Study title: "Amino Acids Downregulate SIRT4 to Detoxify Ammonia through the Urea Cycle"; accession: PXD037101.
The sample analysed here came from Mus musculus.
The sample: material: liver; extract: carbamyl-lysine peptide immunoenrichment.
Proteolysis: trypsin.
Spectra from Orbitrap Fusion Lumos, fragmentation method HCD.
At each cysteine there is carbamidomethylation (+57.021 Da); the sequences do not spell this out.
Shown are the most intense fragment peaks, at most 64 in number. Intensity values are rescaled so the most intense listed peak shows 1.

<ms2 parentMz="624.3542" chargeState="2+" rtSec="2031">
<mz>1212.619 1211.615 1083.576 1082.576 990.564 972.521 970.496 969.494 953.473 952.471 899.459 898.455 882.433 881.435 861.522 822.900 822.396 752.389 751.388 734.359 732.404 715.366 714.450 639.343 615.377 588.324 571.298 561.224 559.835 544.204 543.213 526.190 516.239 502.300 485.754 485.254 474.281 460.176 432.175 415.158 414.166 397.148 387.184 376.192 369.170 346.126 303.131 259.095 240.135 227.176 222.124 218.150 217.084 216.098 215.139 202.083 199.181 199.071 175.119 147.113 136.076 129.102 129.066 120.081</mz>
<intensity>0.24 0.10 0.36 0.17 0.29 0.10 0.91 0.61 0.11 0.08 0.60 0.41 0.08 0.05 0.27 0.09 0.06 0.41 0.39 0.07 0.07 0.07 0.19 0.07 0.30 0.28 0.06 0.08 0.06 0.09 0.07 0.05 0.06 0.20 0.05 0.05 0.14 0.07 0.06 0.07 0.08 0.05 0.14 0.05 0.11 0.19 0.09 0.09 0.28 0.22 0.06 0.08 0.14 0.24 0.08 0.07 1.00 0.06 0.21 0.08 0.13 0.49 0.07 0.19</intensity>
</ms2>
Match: EKEFVLGNLAK (almost certain)
Modifications: none | Bond coverage: 8 of 10 | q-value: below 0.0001 | Protein match: Alanine aminotransferase 2 (Gpt2, Q8BGT5) | Protein positions: 404-414 | Organism: Mus musculus
Marked peaks:
ion	m/z
b8-H2O	899.46
y1-H2O	129.10
b10-H2O	1083.58
y6	615.38
y9	990.56
b2-H2O	240.14
y8	861.52
y5	502.30
imm(F)	120.08
y7	714.45
b3	387.18
y2	218.15
y1	147.11
b4-H2O	516.24
y10(2+)	559.84